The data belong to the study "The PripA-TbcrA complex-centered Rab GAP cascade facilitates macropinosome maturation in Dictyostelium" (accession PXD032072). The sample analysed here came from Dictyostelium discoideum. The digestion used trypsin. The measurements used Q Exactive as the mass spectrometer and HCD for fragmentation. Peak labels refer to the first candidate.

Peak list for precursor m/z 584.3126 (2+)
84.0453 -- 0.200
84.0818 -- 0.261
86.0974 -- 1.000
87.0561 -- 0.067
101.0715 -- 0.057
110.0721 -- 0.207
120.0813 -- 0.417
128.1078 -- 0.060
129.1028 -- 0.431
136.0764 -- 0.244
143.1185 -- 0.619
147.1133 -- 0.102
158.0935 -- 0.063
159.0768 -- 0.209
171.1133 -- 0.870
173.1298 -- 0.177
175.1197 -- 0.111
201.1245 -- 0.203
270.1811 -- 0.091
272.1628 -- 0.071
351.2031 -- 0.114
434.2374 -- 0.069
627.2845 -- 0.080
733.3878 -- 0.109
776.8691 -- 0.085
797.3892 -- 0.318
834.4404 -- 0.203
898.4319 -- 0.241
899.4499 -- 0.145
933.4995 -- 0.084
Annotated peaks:
y1 147.1133
y3 351.2031
y5 627.2845
y7 797.3892
y8 898.4319
b2 171.1133
b3 270.1811
y1-H2O 129.1028
y4-CH4SO 434.2374
y7-CH4SO 733.3878
y8-CH4SO 834.4404
a2 143.1185
internal TG 159.0768
internal VT-CO 173.1298
internal VT 201.1245
internal AVT 272.1628
immonium E-H2O 84.0453
immonium K-NH3 84.0818
immonium L/I 86.0974
immonium F 120.0813
Proposed peptides:
1) VAVTGIEM(+15.99)FGK (confidence 0.99)
Monoisotopic mass: 1166.6005 Da | Intensity explained: 84% | Cleavages seen: 6 of 10 | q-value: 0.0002 | Protein match: Elongation factor Tu, mitochondrial (tufm, Q54HB2) | Neutral mass: 1166.611 Da